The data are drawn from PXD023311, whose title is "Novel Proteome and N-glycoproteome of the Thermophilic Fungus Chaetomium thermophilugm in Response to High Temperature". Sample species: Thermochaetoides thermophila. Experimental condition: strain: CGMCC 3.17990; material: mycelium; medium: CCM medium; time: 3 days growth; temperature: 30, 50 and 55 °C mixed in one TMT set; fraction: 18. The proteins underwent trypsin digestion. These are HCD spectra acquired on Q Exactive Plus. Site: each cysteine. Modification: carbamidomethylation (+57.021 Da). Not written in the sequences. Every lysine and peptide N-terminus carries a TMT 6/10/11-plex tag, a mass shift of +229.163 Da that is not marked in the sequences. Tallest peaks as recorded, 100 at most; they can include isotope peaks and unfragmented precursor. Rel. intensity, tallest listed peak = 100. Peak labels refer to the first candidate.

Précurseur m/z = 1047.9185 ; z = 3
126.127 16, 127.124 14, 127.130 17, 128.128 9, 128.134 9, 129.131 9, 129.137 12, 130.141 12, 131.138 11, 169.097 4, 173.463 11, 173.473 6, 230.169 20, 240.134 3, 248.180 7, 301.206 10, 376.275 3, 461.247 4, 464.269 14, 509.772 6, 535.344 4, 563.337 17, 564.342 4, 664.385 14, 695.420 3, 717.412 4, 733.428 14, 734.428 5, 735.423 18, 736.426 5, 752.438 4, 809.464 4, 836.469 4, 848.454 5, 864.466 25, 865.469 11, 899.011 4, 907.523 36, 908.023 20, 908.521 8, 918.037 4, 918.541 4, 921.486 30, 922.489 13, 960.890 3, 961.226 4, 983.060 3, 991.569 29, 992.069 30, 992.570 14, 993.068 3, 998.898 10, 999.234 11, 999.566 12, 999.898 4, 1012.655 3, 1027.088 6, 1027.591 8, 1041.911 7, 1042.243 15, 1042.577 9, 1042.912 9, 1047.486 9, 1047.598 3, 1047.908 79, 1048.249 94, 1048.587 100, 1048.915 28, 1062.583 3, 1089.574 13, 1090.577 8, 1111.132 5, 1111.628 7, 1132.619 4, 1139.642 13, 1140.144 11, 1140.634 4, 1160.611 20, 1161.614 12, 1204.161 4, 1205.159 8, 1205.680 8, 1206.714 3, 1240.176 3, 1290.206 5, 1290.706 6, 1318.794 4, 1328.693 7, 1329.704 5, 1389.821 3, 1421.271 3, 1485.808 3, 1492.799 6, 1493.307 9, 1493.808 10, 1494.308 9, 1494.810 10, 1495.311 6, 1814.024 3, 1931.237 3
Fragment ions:
- y4, 733.428
- y5, 848.454
- y7, 1318.794
- y8, 1389.821
- y8^2, 695.420
- y9^2, 752.438
- y10^2, 809.464
- y12, 1814.024
- y12^2, 907.523
- y14^2, 991.569
- y15^2, 1027.088
- y17^2, 1111.132
- y18^2, 1139.642
- y19^2, 1204.161
- y21^2, 1290.206
- y23^2, 1421.271
- b1, 301.206
- b2, 464.269
- b3, 563.337
- b4, 664.385
- b5, 735.423
- b6, 864.466
- b7, 921.486
- b9, 1089.574
- b10, 1160.611
- b12, 1328.693
- b20^2, 1205.159
- y12-17^2, 899.011
- y14-17^2, 983.060
- b5-18, 717.412
- a3, 535.344
- a6, 836.469
- a10, 1132.619
- precursor-18^3, 1041.911
- precursor-17^3, 1042.243
- internal-PA, 169.097
- internal-PAA, 240.134
- tag ion, 230.169
- tag reporter, 126.127
- tag reporter, 127.124
- tag reporter, 127.130
- tag reporter, 128.128
- tag reporter, 128.134
- tag reporter, 129.131
- tag reporter, 129.137
- tag reporter, 130.141
- tag reporter, 131.138
- b3 M+1, 564.342
- y4 M+1, 734.428
- b5 M+1, 736.426
- b6 M+1, 865.469
- y12^2 M+1, 908.023
- y12^2 M+2, 908.521
- b7 M+1, 922.489
- y14^2 M+1, 992.069
- y14^2 M+2, 992.570
- y14^2 M+3, 993.068
- y15^2 M+1, 1027.591
- precursor-17^3 M+1, 1042.577
- precursor-17^3 M+2, 1042.912
- b9 M+1, 1090.577
- y17^2 M+1, 1111.628
- y18^2 M+1, 1140.144
- b10 M+1, 1161.614
- y21^2 M+1, 1290.706
- b12 M+1, 1329.704
Top candidate: AYVTAEGPAAPAPVNNALKDKLDE
Estimated confidence: near certain, 99%
Modifications: only the fixed ones; Formula: C132[13C]12H232N31[15N]3O43; Calculated monoisotopic mass: 3140.7326 Da; Precursor error: +0.3 ppm; Bond coverage: 16 of 23; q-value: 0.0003; Protein match: Putative short-chain protein (CTHT_0010790, G0S0P8); Location: 262-285; Organism: Chaetomium thermophilum; Observed mass: 3140.734 Da; Stretches of unproven order: P8-A9, P11-A12, P13-V14, L18-K19, K21-E24